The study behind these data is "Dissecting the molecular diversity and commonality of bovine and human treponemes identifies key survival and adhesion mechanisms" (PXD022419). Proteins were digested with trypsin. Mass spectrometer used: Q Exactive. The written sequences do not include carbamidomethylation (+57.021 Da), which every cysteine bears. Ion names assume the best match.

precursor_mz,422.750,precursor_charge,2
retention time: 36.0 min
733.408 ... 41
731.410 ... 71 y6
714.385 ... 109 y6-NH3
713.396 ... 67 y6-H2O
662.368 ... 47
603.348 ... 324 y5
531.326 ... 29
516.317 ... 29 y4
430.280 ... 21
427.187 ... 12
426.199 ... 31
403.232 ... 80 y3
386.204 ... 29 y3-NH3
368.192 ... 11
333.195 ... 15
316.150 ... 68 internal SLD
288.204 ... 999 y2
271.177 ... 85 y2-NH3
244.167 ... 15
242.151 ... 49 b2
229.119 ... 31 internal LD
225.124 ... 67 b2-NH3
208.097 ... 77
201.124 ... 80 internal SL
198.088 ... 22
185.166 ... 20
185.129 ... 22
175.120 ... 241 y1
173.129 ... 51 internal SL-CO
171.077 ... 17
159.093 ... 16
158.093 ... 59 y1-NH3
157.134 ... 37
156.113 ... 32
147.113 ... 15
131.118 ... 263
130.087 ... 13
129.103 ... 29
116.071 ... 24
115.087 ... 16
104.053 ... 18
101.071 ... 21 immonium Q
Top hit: LQSLDIR
Match confidence: 0.99
Next best: none found
Elemental formula: C36H65N11O12; Calculated monoisotopic mass: 843.4814 Da; Explained intensity: 75%; Backbone bonds with an ion: 6 of 6; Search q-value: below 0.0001; Measured neutral mass: 843.485 Da